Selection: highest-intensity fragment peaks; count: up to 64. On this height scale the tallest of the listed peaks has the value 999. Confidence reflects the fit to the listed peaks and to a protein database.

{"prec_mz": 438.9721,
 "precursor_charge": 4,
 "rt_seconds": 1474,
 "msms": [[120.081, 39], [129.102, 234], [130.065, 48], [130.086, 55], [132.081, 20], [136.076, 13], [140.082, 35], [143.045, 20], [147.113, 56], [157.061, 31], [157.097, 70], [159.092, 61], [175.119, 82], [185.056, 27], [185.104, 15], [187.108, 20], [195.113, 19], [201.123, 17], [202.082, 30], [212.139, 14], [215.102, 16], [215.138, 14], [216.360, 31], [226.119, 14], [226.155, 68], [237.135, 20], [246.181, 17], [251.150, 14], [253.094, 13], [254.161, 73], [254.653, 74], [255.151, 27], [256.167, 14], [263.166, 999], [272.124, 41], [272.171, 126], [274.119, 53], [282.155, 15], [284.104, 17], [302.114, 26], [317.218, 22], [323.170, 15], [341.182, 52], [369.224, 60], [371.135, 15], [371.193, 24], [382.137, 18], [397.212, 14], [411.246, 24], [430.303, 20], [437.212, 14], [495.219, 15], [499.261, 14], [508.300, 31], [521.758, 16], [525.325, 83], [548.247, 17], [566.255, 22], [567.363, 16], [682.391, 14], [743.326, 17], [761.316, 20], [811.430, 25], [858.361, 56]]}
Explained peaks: y1 (175.119), y2 (272.171), y4 (525.325), y4++ (263.166), y8++ (521.758), b2 (157.097), b3 (256.167), b4 (371.193), y2-H2O (254.161), y3-NH3 (411.246), y4-NH3 (508.300), y4-NH3++ (254.653), a2 (129.102), int VD-CO (187.108), int VD (215.102), int PK (226.155), int GVD (272.124), int DW-CO (274.119), int DW (302.114), int DPK (341.182), imm W (159.092)
Peptide matches:
- VGVDPKDWTDDPRPR: 0.99
PTMs: none; Chemical formula: C76H117N23O25; Calculated monoisotopic mass: 1751.8591 Da; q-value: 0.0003; Protein match: Trehalase (AA0117_g7589, A0A177E1G8); Position in protein: 185-199; Order not shown by the fragments: V1-G2, P5-D7, W8-D11, P12-R13

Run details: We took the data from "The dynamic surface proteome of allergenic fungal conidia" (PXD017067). Recorded for this sample: organism: Alternaria alternata; material: resting conidia. Protein cleavage by trypsin. Spectra were acquired on Q Exactive.